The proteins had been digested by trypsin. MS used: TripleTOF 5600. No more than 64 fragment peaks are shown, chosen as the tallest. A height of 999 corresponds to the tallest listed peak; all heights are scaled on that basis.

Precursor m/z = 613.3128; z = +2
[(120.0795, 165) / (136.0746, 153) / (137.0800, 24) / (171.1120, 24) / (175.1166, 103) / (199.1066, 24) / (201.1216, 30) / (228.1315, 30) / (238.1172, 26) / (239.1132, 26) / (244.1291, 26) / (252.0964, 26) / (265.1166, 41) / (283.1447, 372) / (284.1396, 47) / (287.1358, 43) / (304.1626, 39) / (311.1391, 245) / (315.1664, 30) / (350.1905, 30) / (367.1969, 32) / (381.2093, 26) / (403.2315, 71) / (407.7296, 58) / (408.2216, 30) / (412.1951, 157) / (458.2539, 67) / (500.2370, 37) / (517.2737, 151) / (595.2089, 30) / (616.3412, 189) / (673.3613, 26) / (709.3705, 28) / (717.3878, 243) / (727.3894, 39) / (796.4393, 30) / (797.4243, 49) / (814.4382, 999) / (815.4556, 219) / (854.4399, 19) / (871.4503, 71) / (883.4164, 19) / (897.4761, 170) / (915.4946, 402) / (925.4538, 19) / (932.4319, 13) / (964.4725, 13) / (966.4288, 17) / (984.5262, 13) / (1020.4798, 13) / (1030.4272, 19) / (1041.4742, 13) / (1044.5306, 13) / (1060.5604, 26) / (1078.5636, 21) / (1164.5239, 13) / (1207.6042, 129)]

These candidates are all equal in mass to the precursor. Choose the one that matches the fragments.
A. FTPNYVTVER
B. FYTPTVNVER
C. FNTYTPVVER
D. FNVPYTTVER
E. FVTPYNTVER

Answer B: FYTPTVNVER.

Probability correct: 0.99
Fragment annotation: 814.44 = y(7); 915.49 = y(8); 283.14 = a(2); 311.14 = b(2); 717.39 = y(6); 616.34 = y(5); 897.48 = y(8)-18; 120.08 = immonium F; 136.07 = immonium Y; 517.27 = y(4); 175.12 = y(1); 403.23 = y(3); 458.25 = y(8)^2; 407.73 = y(7)^2; 797.42 = y(7)-17; 287.14 = y(2)-17; 265.12 = int. YT; 304.16 = y(2); 500.24 = y(4)-17; 796.44 = y(7)-18; 315.17 = int. TVN; 350.19 = y(6)-18^2; 1060.56 = y(9)-18; 137.08 = immonium Y isotope; 171.11 = int. TP-28; 199.11 = int. TP; 1078.56 = y(9)